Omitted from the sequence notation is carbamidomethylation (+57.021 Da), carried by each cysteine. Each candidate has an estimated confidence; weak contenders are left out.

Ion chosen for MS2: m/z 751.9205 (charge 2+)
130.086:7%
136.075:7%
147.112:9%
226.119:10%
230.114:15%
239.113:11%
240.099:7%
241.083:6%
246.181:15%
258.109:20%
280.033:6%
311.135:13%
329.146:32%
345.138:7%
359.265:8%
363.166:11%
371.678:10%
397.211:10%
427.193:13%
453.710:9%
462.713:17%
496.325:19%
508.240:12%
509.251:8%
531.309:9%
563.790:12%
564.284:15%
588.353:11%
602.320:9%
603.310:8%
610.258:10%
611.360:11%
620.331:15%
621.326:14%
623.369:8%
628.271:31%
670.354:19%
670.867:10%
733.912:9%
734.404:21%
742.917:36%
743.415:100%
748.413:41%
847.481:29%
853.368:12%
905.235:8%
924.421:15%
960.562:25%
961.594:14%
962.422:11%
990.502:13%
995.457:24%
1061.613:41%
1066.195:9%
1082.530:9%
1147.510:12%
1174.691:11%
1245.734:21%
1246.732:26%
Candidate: QEALTLVHDHLVK
Assignment confidence: firm
Precursor error: +0.8 ppm | Backbone bonds with an ion: 10 of 12 | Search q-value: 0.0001 | Protein match: Putative ABC transporter-binding protein (FEAC_27220, A0A0D8FQH5) | Neutral mass: 1501.826 Da | Stretches of unproven order: Q1-E2, H8-D9
Labelled peaks: 147.112 y1, 246.181 y2, 359.265 y3, 496.325 y4, 748.413 y6, 847.481 y7, 960.562 y8, 1061.613 y9, 531.309 y9^2, 1174.691 y10, 1245.734 y11, 623.369 y11^2, 258.109 b2, 329.146 b3, 130.086 y1-NH3, 240.099 b2-H2O, 241.083 b2-NH3, 311.135 b3-H2O, 563.790 b10-H2O^2, 564.284 b10-NH3^2, 620.331 b11-H2O^2, 670.354 b12-NH3^2, 230.114 a2, 742.917 prec-H2O^2, 743.415 prec-NH3^2, 1246.732 y11 isotope

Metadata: Sampled organism(s): Ferrimicrobium acidiphilum DSM 19497. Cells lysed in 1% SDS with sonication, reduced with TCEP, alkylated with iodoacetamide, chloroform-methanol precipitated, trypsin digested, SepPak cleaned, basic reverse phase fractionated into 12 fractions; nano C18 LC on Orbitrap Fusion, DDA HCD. The proteins had been digested by trypsin. Instrument = Orbitrap Fusion; fragmentation = HCD.